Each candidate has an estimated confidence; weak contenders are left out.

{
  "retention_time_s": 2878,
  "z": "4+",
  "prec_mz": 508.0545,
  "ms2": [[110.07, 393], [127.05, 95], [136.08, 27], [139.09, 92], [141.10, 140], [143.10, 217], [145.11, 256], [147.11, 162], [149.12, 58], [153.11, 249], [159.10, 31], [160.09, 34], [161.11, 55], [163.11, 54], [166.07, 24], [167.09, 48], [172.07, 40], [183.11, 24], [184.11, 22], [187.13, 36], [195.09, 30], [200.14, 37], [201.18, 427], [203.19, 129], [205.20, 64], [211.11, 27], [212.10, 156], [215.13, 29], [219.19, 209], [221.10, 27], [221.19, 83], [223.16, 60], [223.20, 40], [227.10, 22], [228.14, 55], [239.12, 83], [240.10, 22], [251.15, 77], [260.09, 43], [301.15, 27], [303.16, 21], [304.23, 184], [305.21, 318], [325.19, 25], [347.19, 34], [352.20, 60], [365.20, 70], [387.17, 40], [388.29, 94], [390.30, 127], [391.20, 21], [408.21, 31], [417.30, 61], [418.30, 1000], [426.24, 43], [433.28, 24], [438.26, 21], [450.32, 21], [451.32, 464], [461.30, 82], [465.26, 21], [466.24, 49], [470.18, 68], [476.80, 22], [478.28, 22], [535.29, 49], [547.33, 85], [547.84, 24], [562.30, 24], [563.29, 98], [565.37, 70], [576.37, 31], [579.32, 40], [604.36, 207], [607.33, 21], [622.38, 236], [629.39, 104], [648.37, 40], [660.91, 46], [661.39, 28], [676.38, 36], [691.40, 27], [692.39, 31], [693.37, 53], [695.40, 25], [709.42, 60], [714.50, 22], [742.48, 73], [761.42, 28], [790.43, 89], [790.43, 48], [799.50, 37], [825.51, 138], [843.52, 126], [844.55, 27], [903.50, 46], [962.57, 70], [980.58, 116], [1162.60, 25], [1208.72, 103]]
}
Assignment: (itraq8)-LPNLTHLNLSGNK(itraq8) - 99%
Molecular formula: C76[13C]14H153N25[15N]2O25; Mass error: -2.6 ppm; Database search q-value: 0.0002; Source protein: Acidic leucine-rich nuclear phosphoprotein 32 family member B (ANP32B, Q92688); Observed mass: 2028.189 Da
Peak assignments: y1 at 451.32, y2 at 565.37, y3 at 622.38, y4 at 709.42, b1 at 418.30, b3 at 629.39, b4 at 742.48, b5 at 843.52, b6 at 980.58, b7(2+) at 547.33, b8(2+) at 604.36, b9(2+) at 660.91, y4-H2O at 691.40, y4-NH3 at 692.39, b5-H2O at 825.51, b6-H2O at 962.57, b10-H2O(2+) at 695.40, a1 at 390.30, LTH internal at 352.20, HLN internal at 365.20, NLTH internal at 466.24, HLNL internal at 478.28, PNLTHL internal at 676.38, imm H at 110.07, intact tag at 305.21

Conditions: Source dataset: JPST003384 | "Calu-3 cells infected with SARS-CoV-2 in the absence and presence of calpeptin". This sample is of Homo sapiens origin. Sample details: strain: Calu-3; material: cells. The sample was digested using trypsin. Mass spectrometer used: TripleTOF 5600.